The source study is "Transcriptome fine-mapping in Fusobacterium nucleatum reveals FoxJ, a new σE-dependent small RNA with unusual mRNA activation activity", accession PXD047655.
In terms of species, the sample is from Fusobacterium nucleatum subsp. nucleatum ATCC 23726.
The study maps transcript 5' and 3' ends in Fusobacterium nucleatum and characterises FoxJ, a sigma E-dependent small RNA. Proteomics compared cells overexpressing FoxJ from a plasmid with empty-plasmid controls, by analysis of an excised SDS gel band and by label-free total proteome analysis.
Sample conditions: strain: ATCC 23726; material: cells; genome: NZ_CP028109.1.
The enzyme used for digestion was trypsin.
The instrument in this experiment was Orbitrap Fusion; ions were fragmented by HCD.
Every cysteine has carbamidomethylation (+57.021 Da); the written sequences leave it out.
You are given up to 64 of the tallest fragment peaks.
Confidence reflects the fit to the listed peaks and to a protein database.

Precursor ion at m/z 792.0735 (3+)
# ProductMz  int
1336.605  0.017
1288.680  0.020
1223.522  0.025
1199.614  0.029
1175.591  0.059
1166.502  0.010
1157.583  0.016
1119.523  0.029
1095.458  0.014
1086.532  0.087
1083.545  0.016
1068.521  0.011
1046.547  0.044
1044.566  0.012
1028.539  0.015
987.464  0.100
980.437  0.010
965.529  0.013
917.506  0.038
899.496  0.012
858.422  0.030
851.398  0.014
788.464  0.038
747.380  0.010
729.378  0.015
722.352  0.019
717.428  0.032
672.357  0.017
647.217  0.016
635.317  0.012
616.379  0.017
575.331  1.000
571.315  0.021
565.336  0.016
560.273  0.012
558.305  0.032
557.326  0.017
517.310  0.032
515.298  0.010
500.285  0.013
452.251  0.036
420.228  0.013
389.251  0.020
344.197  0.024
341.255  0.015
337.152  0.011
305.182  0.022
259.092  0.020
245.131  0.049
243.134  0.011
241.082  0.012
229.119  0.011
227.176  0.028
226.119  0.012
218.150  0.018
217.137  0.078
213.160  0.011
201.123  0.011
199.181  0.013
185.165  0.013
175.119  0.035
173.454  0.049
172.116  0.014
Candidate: KLVTDN(deam)GEEVIEEEATVQNKK (prob. 95%)
Modifications: deamidation on N6
Elemental formula: C100H168N26O40
Monoisotopic mass: 2373.1911 Da
Error: +3.2 ppm
Matched intensity: 27%
From protein: Lipoprotein (HMPREF0397_1640, D5REK5)
Location: 51-71
Species: Fusobacterium nucleatum
Neutral mass: 2373.199 Da
Order not fixed by the main ion series: K1-V3, T4-D5, N19-K21
Ion assignments:
987.46,b9
1086.53,b10
1175.59,y10
1046.55,y9
788.46,y7
917.51,y8
717.43,y6
517.31,y4
858.42,b8
1199.61,b11
1288.68,y11
389.25,y3
672.36,b6
557.33,b5
616.38,y5
1157.58,y10-18
341.26,b3
729.38,b7
1028.54,y9-18
500.29,y4-17
899.50,y8-18
1068.52,b10-18